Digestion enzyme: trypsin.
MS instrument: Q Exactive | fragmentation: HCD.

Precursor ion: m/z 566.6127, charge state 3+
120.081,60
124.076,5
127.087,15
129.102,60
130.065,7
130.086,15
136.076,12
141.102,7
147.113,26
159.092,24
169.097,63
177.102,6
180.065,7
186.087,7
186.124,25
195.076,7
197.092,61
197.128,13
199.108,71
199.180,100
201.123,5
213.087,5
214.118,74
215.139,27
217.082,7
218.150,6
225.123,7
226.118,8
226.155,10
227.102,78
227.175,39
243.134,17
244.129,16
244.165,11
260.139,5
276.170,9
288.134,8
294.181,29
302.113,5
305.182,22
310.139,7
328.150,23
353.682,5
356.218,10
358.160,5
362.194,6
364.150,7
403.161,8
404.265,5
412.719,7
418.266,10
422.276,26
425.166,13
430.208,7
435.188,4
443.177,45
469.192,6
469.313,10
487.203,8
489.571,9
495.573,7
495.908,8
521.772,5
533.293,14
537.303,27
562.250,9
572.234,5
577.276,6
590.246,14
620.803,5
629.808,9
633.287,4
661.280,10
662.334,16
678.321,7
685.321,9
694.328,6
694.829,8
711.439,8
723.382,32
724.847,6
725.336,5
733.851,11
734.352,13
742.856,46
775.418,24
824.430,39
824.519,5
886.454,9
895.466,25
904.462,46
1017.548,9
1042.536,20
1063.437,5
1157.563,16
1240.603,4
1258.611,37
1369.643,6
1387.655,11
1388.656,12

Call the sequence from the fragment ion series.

For the precursor at m/z 566.6127 in charge state 3+, the neutral mass is 1696.816 Da.

We read the y series from the C-terminus, starting from water plus a proton (19.018):
y1 147.113: +128.095 = K
y2 294.181: +147.068 = F
y3 422.276: +128.095 = K
y4 537.303: +115.027 = D
y5 723.382: +186.079 = W
y6 824.430: +101.048 = T
y7 895.466: +71.036 = A
y8 1042.536: +147.070 = F
y9 1157.563: +115.027 = D
y10 1258.611: +101.048 = T
y11 1387.655: +129.044 = E
Spacing between the final y ion and MH+: 310.17 = a stretch of undetermined residues

Partial sequence: [310.17 Da]ETDFATWDKFK.

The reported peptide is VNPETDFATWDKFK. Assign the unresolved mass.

Gap 310.17 -> VNP (310.164)
Peptide mass: 1696.810 Da (calculated).

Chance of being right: 0.99
Annotation: 214.118 is b2; 197.092 is b2-NH3; 120.081 is F immonium; 129.102 is y1-H2O; 742.856 is y12++; 443.177 is int. PETD; 824.430 is y6; 1258.611 is y10; 723.382 is y5; 294.181 is y2; 537.303 is y4; 147.113 is y1; 422.276 is y3; 895.466 is y7; 186.124 is a2; 159.092 is W immonium; 328.150 is int. PET; 1042.536 is y8; 1157.563 is y9; 130.086 is y1-NH3; 590.246 is int. PETDF; 734.352 is y12-H2O++ iso1; 1388.656 is y11 iso1; 1387.655 is y11; 733.851 is y12-H2O++; 661.280 is int. PETDFA; 629.808 is y10++; 276.170 is y2-H2O; 685.321 is y11-H2O++; 694.829 is y11++ iso1; 403.161 is int. TWD; 495.908 is y12+++ iso1; 412.719 is y6++; 310.139 is int. PET-H2O; 495.573 is y12+++; 430.208 is int. WDK; 364.150 is int. TDF; 694.328 is y11++; 362.194 is y5++; 577.276 is int. WDKF; 1369.643 is y11-H2O; 521.772 is y8++; 353.682 is y5-NH3++; 404.265 is y3-H2O; 620.803 is y10-H2O++; 1240.603 is y10-H2O; 435.188 is int. TDFA